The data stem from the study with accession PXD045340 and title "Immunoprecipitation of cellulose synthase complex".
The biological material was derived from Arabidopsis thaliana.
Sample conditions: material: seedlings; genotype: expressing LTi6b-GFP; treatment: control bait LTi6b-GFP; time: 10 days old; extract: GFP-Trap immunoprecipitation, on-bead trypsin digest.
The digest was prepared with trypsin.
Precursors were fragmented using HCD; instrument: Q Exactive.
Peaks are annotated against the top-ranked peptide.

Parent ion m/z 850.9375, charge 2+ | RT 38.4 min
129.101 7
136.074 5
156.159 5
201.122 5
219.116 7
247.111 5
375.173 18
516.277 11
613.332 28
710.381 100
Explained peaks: {"y5": 516.28, "y6": 613.33, "y7": 710.38, "b2": 247.11, "b3": 375.17, "y1-H2O": 129.10, "a2": 219.12}
Proposed peptide: M[Oxidation]VQNFELLPPPGQSK
Probability: 0.90
Precursor error: +0.1 ppm
Share of listed intensity explained: 92%